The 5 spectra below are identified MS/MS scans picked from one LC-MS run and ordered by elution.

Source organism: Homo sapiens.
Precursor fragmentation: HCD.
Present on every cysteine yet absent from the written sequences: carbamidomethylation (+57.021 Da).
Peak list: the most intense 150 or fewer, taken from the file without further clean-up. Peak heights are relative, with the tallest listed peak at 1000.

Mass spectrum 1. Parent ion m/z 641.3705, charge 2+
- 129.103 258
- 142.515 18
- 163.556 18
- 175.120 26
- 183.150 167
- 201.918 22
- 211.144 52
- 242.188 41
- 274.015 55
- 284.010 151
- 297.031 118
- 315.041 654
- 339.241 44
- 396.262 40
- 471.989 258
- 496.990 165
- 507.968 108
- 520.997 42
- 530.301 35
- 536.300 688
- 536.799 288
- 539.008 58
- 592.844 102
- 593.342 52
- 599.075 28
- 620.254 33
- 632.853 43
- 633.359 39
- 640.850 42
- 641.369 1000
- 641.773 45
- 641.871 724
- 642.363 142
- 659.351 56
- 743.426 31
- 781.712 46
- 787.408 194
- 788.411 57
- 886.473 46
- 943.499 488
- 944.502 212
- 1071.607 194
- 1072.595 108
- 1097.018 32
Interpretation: PLKGVQEQQVR
Posterior probability: 99%
Close rivals: nothing close
Modified residues: none
Organism: Homo sapiens
Neutral mass: 1280.726 Da
Peak labels:
* 175.120 = y1
* 530.301 = y4
* 659.351 = y5
* 787.408 = y6
* 886.473 = y7
* 943.499 = y8
* 536.300 = y9^2
* 592.844 = y10^2
* 211.144 = b2
* 339.241 = b3
* 396.262 = b4
* 183.150 = a2
* 632.853 = precursor-NH3^2
* 641.369 = precursor^2
* 242.188 = internal LK
* 536.799 = y9^2 M+1
* 593.342 = y10^2 M+1
* 633.359 = precursor-NH3^2 M+1
* 641.871 = precursor^2 M+1
* 788.411 = y6 M+1
* 944.502 = y8 M+1

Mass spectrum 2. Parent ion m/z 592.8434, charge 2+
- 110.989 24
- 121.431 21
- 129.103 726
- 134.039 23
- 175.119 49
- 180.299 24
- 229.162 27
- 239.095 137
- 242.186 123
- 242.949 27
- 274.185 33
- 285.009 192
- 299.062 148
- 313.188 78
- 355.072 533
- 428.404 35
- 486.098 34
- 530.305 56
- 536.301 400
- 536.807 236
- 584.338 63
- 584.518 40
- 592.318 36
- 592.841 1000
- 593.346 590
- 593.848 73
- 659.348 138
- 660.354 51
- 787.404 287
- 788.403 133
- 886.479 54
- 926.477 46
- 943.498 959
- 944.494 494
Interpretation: LKGVQEQQVR
Posterior probability: 99%
Close rivals: nothing close
Modified residues: none
Organism: Homo sapiens
Neutral mass: 1183.672 Da
Peak labels:
* 175.119 = y1
* 274.185 = y2
* 530.305 = y4
* 659.348 = y5
* 787.404 = y6
* 886.479 = y7
* 943.498 = y8
* 536.301 = y9^2
* 242.186 = b2
* 926.477 = y8-NH3
* 584.338 = precursor-NH3^2
* 592.841 = precursor^2
* 536.807 = y9^2 M+1
* 593.346 = precursor^2 M+1
* 593.848 = precursor^2 M+2
* 660.354 = y5 M+1
* 788.403 = y6 M+1
* 944.494 = y8 M+1

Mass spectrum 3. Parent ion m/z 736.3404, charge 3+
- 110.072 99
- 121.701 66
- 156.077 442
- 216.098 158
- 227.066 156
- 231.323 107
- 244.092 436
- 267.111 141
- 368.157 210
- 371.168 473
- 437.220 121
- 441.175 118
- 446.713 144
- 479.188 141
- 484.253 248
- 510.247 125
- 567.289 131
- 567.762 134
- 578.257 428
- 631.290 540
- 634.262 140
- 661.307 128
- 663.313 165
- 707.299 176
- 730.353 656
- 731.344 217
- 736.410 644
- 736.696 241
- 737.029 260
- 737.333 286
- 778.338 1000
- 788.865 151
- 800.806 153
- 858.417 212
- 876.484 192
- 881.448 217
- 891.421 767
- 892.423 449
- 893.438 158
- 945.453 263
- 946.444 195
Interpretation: DPEHVEALQDQSQVM[Oxidation]LSQH
Posterior probability: 99%
Close rivals: nothing close
Modified residues: oxidation on M15
Organism: Homo sapiens
Neutral mass: 2205.999 Da
Peak labels:
* 156.077 = y1
* 371.168 = y3
* 484.253 = y4
* 631.290 = y5
* 730.353 = y6
* 858.417 = y7
* 945.453 = y8
* 479.188 = b4
* 578.257 = b5
* 707.299 = b6
* 778.338 = b7
* 891.421 = b8
* 510.247 = b9^2
* 567.762 = b10^2
* 788.865 = b14^2
* 267.111 = y2-NH3
* 567.289 = y5-CH4SO
* 881.448 = y8-CH4SO
* 216.098 = internal QS
* 244.092 = internal QD
* 663.313 = internal PEHVEA
* 110.072 = H immonium
* 892.423 = b8 M+1

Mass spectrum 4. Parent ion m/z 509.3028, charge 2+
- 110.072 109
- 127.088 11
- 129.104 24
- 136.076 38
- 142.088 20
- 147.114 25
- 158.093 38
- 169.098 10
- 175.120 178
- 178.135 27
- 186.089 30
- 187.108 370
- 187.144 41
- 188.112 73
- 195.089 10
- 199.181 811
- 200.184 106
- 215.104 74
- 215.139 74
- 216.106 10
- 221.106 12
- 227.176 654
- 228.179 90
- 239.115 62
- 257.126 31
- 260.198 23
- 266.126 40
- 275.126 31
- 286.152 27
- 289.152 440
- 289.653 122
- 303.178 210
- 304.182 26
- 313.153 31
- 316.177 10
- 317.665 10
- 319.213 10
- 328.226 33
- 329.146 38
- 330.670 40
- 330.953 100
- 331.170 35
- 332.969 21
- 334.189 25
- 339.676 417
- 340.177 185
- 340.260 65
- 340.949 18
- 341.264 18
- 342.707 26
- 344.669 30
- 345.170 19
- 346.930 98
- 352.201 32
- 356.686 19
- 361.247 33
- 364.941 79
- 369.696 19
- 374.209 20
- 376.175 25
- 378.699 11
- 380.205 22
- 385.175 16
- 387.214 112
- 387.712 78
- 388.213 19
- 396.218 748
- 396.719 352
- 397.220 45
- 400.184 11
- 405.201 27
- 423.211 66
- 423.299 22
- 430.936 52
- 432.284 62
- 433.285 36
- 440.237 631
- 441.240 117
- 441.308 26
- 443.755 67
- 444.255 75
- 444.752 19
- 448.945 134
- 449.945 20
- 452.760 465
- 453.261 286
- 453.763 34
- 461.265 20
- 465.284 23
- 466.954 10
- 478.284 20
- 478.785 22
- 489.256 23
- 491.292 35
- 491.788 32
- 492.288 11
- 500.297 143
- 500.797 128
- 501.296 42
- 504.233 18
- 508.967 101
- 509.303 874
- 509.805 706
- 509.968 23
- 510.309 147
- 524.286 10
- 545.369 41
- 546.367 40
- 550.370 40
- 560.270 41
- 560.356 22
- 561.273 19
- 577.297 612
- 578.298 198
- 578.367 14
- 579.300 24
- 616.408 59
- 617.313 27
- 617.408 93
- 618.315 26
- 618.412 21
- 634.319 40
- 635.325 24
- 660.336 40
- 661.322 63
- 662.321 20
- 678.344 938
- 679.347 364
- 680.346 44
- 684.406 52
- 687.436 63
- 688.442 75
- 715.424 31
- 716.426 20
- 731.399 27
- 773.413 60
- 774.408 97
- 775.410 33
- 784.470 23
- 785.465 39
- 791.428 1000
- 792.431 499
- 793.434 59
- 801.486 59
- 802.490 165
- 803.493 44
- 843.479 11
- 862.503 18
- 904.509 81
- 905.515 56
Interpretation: LLLTHHQR
Posterior probability: 99%
Close rivals: nothing close
Modified residues: none
Organism: Homo sapiens
Neutral mass: 1016.591 Da
Peak labels:
* 175.120 = y1
* 303.178 = y2
* 440.237 = y3
* 577.297 = y4
* 289.152 = y4^2
* 678.344 = y5
* 339.676 = y5^2
* 791.428 = y6
* 396.218 = y6^2
* 904.509 = y7
* 452.760 = y7^2
* 227.176 = b2
* 340.260 = b3
* 441.308 = b4
* 578.367 = b5
* 715.424 = b6
* 843.479 = b7
* 158.093 = y1-NH3
* 286.152 = y2-NH3
* 423.211 = y3-NH3
* 560.270 = y4-NH3
* 660.336 = y5-H2O
* 661.322 = y5-NH3
* 330.670 = y5-H2O^2
* 773.413 = y6-H2O
* 774.408 = y6-NH3
* 387.214 = y6-H2O^2
* 443.755 = y7-H2O^2
* 423.299 = b4-H2O
* 560.356 = b5-H2O
* 199.181 = a2
* 550.370 = a5
* 687.436 = a6
* 500.297 = precursor-H2O^2
* 509.303 = precursor^2
* 187.144 = internal LT-CO
* 215.139 = internal LT
* 221.106 = internal TH-H2O
* 239.115 = internal TH
* 266.126 = internal HQ
* 275.126 = internal HH
* 328.226 = internal LLT
* 334.189 = internal LTH-H2O
* 352.201 = internal LTH
* 376.175 = internal THH
* 465.284 = internal LLTH
* 489.256 = internal LTHH
* 504.233 = internal THHQ
* 110.072 = H immonium
* 200.184 = a2 M+1
* 228.179 = b2 M+1
* 289.653 = y4^2 M+1
* 304.182 = y2 M+1
* 331.170 = y5-H2O^2 M+1
* 340.177 = y5^2 M+1
* 341.264 = b3 M+1
* 387.712 = y6-H2O^2 M+1
* 388.213 = y6-H2O^2 M+2
* 396.719 = y6^2 M+1
* 397.220 = y6^2 M+2
* 441.240 = y3 M+1
* 444.255 = y7-H2O^2 M+1
* 444.752 = y7-H2O^2 M+2
* 453.261 = y7^2 M+1
* 453.763 = y7^2 M+2
* 500.797 = precursor-H2O^2 M+1
* 501.296 = precursor-H2O^2 M+2
* 509.805 = precursor^2 M+1
* 510.309 = precursor^2 M+2
* 561.273 = y4-NH3 M+1
* 578.298 = y4 M+1
* 579.300 = y4 M+2
* 662.321 = y5-NH3 M+1
* 679.347 = y5 M+1
* 680.346 = y5 M+2
* 716.426 = b6 M+1
* 775.410 = y6-NH3 M+1
* 792.431 = y6 M+1
* 793.434 = y6 M+2
* 905.515 = y7 M+1

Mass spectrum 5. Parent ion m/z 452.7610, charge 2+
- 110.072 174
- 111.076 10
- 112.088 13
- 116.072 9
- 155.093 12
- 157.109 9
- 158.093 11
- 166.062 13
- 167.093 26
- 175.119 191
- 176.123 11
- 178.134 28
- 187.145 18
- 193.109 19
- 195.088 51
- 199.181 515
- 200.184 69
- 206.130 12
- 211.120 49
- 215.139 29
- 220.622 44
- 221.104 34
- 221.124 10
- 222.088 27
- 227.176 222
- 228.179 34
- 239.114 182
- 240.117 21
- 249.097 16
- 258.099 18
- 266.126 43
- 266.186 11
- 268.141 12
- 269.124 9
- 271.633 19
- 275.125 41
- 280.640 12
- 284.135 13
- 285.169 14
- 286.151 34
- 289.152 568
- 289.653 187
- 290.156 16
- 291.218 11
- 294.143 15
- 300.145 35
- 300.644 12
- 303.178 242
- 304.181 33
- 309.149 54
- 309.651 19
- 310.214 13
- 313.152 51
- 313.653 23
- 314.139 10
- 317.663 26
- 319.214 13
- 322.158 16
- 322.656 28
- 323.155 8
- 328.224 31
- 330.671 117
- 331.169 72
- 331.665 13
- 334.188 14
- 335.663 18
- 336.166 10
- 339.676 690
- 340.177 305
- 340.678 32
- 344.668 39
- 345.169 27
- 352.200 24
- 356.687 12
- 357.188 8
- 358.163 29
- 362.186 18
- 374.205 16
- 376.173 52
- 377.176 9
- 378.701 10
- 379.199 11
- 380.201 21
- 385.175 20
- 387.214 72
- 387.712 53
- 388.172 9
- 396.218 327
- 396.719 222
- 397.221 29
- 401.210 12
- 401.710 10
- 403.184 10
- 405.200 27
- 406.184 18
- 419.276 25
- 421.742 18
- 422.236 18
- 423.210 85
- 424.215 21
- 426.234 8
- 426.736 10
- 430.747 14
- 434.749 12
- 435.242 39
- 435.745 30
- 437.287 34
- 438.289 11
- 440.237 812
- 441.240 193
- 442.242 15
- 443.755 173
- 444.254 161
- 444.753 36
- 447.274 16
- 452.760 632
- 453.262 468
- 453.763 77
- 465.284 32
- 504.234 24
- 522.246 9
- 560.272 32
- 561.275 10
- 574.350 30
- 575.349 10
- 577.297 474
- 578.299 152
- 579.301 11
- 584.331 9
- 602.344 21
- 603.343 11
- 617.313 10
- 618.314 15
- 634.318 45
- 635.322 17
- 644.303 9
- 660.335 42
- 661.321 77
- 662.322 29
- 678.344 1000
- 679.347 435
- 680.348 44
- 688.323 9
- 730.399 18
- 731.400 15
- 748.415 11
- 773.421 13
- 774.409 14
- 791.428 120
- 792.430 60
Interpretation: LLTHHQR
Posterior probability: 99%
Close rivals: nothing close
Modified residues: none
Organism: Homo sapiens
Neutral mass: 903.507 Da
Peak labels:
* 175.119 = y1
* 303.178 = y2
* 440.237 = y3
* 577.297 = y4
* 289.152 = y4^2
* 678.344 = y5
* 339.676 = y5^2
* 791.428 = y6
* 396.218 = y6^2
* 227.176 = b2
* 328.224 = b3
* 465.284 = b4
* 602.344 = b5
* 730.399 = b6
* 157.109 = y1-H2O
* 158.093 = y1-NH3
* 285.169 = y2-H2O
* 286.151 = y2-NH3
* 423.210 = y3-NH3
* 560.272 = y4-NH3
* 280.640 = y4-NH3^2
* 660.335 = y5-H2O
* 661.321 = y5-NH3
* 330.671 = y5-H2O^2
* 773.421 = y6-H2O
* 774.409 = y6-NH3
* 387.214 = y6-H2O^2
* 310.214 = b3-H2O
* 447.274 = b4-H2O
* 584.331 = b5-H2O
* 199.181 = a2
* 437.287 = a4
* 574.350 = a5
* 443.755 = precursor-H2O^2
* 452.760 = precursor^2
* 187.145 = internal LT-CO
* 211.120 = internal TH-CO
* 215.139 = internal LT
* 221.104 = internal TH-H2O
* 239.114 = internal TH
* 266.126 = internal HQ
* 275.125 = internal HH
* 334.188 = internal LTH-H2O
* 352.200 = internal LTH
* 358.163 = internal THH-H2O
* 376.173 = internal THH
* 403.184 = internal HHQ
* 504.234 = internal THHQ
* 110.072 = H immonium
* 112.088 = R-NH3 immonium
* 111.076 = H immonium M+1
* 176.123 = y1 M+1
* 200.184 = a2 M+1
* 228.179 = b2 M+1
* 240.117 = internal TH M+1
* 289.653 = y4^2 M+1
* 290.156 = y4^2 M+2
* 304.181 = y2 M+1
* 331.169 = y5-H2O^2 M+1
* 340.177 = y5^2 M+1
* 340.678 = y5^2 M+2
* 377.176 = internal THH M+1
* 387.712 = y6-H2O^2 M+1
* 396.719 = y6^2 M+1
* 397.221 = y6^2 M+2
* 424.215 = y3-NH3 M+1
* 438.289 = a4 M+1
* 441.240 = y3 M+1
* 442.242 = y3 M+2
* 444.254 = precursor-H2O^2 M+1
* 444.753 = precursor-H2O^2 M+2
* 453.262 = precursor^2 M+1
* 453.763 = precursor^2 M+2
* 561.275 = y4-NH3 M+1
* 575.349 = a5 M+1
* 578.299 = y4 M+1
* 579.301 = y4 M+2
* 603.343 = b5 M+1
* 662.322 = y5-NH3 M+1
* 679.347 = y5 M+1
* 680.348 = y5 M+2
* 731.400 = b6 M+1
* 792.430 = y6 M+1